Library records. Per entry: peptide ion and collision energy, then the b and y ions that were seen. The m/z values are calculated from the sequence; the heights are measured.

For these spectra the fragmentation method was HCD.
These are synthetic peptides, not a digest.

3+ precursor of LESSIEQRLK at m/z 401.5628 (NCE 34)
147.113 100 y1
243.134 15 b2
260.197 16 y2
393.745 10 y6^2
416.298 10 y3
437.261 12 y7^2
480.777 23 y8^2
544.357 47 y4
545.299 8 y9^2
673.399 86 y5
786.483 23 y6
873.515 19 y7
960.547 7 y8

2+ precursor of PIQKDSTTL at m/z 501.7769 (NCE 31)
132.102 59 y1
211.144 62 b2
233.150 63 y2
339.203 30 b3
664.351 45 y6
669.357 11 b6
770.404 27 b7
792.410 100 y7
905.494 55 y8

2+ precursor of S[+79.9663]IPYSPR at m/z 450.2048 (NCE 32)
175.119 7 y1
272.172 4 y2
310.164 95 y5^2
359.204 30 y3
522.267 47 y4
619.320 100 y5

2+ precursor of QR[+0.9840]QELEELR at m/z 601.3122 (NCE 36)
175.119 40 y1
286.151 7 b2
288.203 85 y2
330.190 3 y5^2
417.246 52 y3
546.288 83 y4
659.372 88 y5
788.415 74 y6
916.473 100 y7
1073.559 1 y8